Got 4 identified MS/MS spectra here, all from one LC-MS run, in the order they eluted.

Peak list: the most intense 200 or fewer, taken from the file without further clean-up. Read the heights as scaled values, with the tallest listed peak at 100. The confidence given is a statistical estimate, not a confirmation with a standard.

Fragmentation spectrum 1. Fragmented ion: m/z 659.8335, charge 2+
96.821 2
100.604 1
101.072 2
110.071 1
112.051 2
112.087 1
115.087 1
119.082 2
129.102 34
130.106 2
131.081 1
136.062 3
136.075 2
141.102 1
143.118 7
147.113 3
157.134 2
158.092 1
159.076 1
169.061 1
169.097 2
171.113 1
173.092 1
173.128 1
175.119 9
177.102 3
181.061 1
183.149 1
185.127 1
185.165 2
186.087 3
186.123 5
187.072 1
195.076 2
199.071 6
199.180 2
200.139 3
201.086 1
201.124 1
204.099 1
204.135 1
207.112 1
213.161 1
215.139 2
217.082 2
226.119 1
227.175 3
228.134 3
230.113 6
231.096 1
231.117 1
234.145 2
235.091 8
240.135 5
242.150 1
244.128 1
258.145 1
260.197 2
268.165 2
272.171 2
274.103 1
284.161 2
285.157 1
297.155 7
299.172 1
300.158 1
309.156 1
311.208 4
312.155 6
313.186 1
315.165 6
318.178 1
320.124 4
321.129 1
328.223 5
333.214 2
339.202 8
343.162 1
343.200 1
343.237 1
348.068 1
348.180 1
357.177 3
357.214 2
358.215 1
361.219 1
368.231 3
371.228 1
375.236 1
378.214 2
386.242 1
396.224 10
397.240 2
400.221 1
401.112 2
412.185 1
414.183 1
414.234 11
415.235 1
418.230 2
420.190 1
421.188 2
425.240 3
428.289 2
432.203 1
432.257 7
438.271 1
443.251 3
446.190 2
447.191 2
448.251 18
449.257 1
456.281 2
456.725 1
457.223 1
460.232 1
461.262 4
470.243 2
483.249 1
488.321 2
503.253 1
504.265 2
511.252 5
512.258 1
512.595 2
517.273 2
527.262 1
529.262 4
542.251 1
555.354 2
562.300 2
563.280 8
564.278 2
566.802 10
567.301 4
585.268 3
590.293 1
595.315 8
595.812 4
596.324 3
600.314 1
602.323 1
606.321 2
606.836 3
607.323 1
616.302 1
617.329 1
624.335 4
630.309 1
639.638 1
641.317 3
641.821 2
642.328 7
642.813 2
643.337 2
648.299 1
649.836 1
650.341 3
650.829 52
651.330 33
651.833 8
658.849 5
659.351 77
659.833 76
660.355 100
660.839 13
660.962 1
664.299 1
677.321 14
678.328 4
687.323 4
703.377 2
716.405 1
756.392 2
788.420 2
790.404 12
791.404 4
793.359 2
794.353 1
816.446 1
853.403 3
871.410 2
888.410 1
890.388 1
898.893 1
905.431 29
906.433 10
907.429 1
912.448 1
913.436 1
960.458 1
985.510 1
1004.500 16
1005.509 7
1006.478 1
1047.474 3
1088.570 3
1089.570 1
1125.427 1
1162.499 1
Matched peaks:
- 659.833: parent++
- 650.829: parent-H2O++
- 651.330: parent-H2O++ isotope
- 905.431: y8
- 448.251: y4
- 1004.500: y9
- 677.321: y6
- 790.404: y7
- 414.234: b4
- 906.433: y8 isotope
- 566.802: y10++
- 396.224: b4-H2O
- 175.119: y1
- 595.315: y11++
- 651.833: parent-H2O++ 2nd isotope
- 563.280: y5
- 297.155: b3-H2O
- 1005.509: y9 isotope
- 315.165: b3
- 511.252: b5-H2O
- 186.123: int(GK)
- 678.328: y6 isotope
- 624.335: b6-H2O
- 567.301: y10++ isotope
- 529.262: b5
- 791.404: y7 isotope
- 595.812: y11++ isotope
- 200.139: int(LN-CO)
- 228.134: int(LN)
- 853.403: b8-H2O
- 456.281: int(KVDL)
- 871.410: b8
- 756.392: b7
- 361.219: y3
- 187.072: b2
- 159.076: a2
- 343.162: int(DLN)
- 907.429: y8 2nd isotope
- 449.257: y4 isotope
- 386.242: a4
- 512.258: b5-H2O isotope
- 169.061: b2-H2O
- 112.087: imm. R-NH3
- 343.200: int(KVD)
- 400.221: int(GKVD)
- 415.235: b4 isotope
- 888.410: y8-NH3
- 158.092: y1-NH3
Suggested sequence: EGKVDLNN[+0.9840]SSVR
Estimated confidence: firm, 99%
Calculated monoisotopic mass: 1317.6525 Da
Mass error: -0.0 ppm
Explained intensity: 44%
Backbone bonds with an ion: 10 of 11
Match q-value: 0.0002

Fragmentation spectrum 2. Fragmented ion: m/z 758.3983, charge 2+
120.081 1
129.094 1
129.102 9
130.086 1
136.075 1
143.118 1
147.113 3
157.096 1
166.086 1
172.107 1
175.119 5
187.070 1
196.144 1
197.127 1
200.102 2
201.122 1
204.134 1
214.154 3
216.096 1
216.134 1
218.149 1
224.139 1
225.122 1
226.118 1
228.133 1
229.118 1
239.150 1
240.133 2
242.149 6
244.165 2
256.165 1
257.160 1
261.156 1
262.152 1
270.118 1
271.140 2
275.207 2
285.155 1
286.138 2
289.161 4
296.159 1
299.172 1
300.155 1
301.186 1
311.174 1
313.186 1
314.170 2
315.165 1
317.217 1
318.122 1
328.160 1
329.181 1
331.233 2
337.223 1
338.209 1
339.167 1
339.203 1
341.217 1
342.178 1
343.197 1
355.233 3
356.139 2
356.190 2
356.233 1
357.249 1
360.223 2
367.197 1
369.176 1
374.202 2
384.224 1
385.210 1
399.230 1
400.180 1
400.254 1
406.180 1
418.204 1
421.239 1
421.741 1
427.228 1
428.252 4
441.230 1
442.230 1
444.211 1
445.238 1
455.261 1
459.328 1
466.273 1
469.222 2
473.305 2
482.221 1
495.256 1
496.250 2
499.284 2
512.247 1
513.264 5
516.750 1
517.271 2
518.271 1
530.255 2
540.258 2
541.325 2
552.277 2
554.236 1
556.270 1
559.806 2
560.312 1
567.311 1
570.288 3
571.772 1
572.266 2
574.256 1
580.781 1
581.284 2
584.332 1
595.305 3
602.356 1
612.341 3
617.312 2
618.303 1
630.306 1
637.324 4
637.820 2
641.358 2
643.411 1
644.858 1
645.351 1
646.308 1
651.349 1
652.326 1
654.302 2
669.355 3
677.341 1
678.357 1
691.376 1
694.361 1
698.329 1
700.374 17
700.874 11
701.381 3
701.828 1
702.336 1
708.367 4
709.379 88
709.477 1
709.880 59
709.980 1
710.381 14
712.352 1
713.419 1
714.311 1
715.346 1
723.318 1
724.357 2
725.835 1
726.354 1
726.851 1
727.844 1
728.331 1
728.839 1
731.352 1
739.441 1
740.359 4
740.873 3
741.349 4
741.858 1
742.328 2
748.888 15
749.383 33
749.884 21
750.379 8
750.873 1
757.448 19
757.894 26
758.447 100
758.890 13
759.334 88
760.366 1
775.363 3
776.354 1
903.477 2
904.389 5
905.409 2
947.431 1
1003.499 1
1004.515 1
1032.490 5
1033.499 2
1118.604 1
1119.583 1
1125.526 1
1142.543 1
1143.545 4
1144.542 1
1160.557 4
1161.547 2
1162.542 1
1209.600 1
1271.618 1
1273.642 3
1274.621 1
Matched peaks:
- 749.383: parent-NH3++
- 757.894: parent++
- 749.884: parent-NH3++ isotope
- 748.888: parent-H2O++
- 750.379: parent-NH3++ 2nd isotope
- 242.149: b2
- 175.119: y1
- 904.389: y7
- 1032.490: y8
- 289.161: y2
- 1160.557: y9
- 1143.545: y9-H2O isotope
- 637.324: y10++
- 775.363: y6
- 214.154: a2
- 355.233: b3
- 1273.642: y10
- 1033.499: y8 isotope
- 517.271: y4
- 572.266: y9-NH3++
- 581.284: y9++ isotope
- 499.284: int(IQKE)
- 637.820: y10++ isotope
- 646.308: y5
- 224.139: b2-H2O
- 1144.542: y9-H2O 2nd isotope
- 418.204: y3
- 580.781: y9++
- 516.750: y8++
- 338.209: b3-NH3
- 571.772: y9-H2O++
- 225.122: b2-NH3
- 337.223: b3-H2O
- 1209.600: b10-NH3
- 356.233: b3 isotope
- 518.271: y4 isotope
- 466.273: b4-NH3
- 1142.543: y9-H2O
Suggested sequence: QLIQKEEEVENR as its M+1 isotope
Estimated confidence: firm, 99%
Calculated monoisotopic mass: 1513.7736 Da
Explained intensity: 22%
Backbone bonds with an ion: 10 of 11
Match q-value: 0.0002

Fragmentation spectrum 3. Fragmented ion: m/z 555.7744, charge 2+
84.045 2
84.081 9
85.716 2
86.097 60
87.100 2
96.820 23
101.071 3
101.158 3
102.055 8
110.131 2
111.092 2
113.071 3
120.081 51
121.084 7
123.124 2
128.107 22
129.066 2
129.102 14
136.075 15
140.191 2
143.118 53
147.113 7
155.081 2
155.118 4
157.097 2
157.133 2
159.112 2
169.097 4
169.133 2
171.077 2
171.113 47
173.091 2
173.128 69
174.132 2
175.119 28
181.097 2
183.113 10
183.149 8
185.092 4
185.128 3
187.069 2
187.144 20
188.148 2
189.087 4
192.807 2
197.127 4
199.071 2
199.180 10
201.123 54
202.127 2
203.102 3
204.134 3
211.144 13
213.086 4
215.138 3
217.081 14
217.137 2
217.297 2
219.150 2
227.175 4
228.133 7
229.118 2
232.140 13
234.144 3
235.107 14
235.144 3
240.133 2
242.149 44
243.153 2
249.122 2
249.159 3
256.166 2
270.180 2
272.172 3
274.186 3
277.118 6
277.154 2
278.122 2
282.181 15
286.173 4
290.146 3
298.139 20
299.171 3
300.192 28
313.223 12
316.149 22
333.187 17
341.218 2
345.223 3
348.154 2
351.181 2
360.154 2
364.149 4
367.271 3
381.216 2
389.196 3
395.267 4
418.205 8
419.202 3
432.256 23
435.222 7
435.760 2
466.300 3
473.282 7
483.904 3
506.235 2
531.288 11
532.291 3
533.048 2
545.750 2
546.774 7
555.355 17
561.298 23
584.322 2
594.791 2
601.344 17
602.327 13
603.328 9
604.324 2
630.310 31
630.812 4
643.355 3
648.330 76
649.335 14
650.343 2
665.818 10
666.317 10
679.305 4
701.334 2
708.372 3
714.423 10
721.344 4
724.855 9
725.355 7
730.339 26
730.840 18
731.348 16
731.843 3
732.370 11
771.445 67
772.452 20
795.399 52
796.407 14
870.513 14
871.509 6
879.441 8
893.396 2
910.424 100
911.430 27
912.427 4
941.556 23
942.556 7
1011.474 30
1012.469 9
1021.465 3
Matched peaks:
- 910.424: y8
- 648.330: y6
- 173.128: a2
- 201.123: b2
- 795.399: y7
- 120.081: imm. F
- 1011.474: y9
- 175.119: y1
- 911.430: y8 isotope
- 432.256: y4
- 561.298: y5
- 316.149: b3
- 298.139: b3-H2O
- 333.187: y3
- 649.335: y6 isotope
- 217.081: int(TD)
- 796.407: y7 isotope
- 235.107: int(FS)
- 232.140: y2
- 183.113: b2-H2O
- 1012.469: y9 isotope
- 102.055: imm. E
- 546.774: parent-H2O++
- 121.084: imm. F isotope
- 189.087: int(TD-CO)
- 912.427: y8 2nd isotope
- 364.149: int(TDF)
- 389.196: y7-H2O++
- 650.343: y6 2nd isotope
- 506.235: y9++
- 229.118: int(EV)
- 174.132: a2 isotope
- 893.396: y8-NH3
- 84.045: imm. E-H2O
- 199.071: int(TD-H2O)
- 202.127: b2 isotope
Suggested sequence: VTDFSEVTGR
Estimated confidence: firm, 99%
Calculated monoisotopic mass: 1109.5353 Da
Mass error: -0.9 ppm
Explained intensity: 43%
Backbone bonds with an ion: 9 of 9
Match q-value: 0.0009

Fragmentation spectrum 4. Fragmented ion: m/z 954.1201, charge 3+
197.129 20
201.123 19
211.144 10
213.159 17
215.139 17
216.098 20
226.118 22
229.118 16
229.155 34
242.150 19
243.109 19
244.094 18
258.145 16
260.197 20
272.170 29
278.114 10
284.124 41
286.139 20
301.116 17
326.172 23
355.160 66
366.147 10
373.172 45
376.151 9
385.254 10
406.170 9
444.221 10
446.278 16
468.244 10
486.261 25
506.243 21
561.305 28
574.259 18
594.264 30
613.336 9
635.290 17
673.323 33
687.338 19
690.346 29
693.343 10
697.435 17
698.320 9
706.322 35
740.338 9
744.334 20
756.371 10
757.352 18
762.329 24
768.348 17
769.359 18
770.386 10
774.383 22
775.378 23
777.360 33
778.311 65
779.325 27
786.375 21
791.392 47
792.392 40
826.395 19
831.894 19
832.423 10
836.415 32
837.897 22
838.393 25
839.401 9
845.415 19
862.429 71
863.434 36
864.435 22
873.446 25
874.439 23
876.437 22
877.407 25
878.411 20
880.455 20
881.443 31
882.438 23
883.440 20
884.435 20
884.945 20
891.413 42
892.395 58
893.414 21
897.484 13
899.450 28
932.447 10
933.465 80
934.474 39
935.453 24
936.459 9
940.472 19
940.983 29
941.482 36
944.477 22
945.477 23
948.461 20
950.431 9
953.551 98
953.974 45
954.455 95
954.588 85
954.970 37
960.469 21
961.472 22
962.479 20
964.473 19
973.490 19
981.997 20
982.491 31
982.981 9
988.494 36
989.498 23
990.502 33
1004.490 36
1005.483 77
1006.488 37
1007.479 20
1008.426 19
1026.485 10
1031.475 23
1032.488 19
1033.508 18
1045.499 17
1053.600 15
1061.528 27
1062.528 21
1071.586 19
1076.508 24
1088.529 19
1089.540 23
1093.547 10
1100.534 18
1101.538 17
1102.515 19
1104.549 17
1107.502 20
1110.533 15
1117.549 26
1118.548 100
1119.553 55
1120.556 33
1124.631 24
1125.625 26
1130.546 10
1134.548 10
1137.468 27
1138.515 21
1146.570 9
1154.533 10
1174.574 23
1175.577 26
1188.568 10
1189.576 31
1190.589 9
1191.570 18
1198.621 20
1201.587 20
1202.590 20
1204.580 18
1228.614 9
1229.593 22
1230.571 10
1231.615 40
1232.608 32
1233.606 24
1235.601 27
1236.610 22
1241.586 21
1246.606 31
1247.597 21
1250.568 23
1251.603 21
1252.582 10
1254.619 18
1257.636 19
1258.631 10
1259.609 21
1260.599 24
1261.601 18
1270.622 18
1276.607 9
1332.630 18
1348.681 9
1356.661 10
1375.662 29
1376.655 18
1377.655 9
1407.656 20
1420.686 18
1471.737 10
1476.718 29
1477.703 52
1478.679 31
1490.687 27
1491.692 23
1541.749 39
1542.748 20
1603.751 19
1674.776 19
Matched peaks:
- 1118.548: y10
- 933.465: y8
- 862.429: y7
- 1119.553: y10 isotope
- 791.392: y6
- 373.172: int(AATE)
- 792.392: y6 isotope
- 934.474: y8 isotope
- 863.434: y7 isotope
- 673.323: y5-NH3
- 1120.556: y10 2nd isotope
- 1246.606: y11
- 1189.576: y21-H2O++
- 1375.662: y12
- 690.346: y5
- 561.305: y4
- 1490.687: y13
- 1061.528: y9
- 873.446: b8-H2O
- 1491.692: y13 isotope
- 945.477: b9-NH3
- 874.439: b8-NH3
- 864.435: y7 2nd isotope
- 774.383: b7-H2O
- 944.477: b9-H2O
- 1062.528: y9 isotope
- 260.197: y2
- 1603.751: y14
- 1376.655: y12 isotope
- 574.259: b5-H2O
- 1100.534: y10-H2O
- 1101.538: y10-H2O isotope
- 446.278: y3
- 366.147: int(AFM[+15.9949])
- 1134.548: y20++
- 376.151: int(M[+15.9949]LD)
- 406.170: int(YNQ)
- 1377.655: y12 2nd isotope
Suggested sequence: SVYNQSLVAFM[+15.9949]LDEQGQAATEDWIK as its M+1 isotope
Estimated confidence: firm, 99%
Calculated monoisotopic mass: 2858.3433 Da
Explained intensity: 23%
Backbone bonds with an ion: 14 of 24
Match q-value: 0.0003

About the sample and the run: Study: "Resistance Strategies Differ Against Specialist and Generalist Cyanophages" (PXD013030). Experimental condition: organism: Synechococcus; treatment: cyanophage infection. For digestion, trypsin was used. Note that the data were acquired on Q Exactive with HCD fragmentation.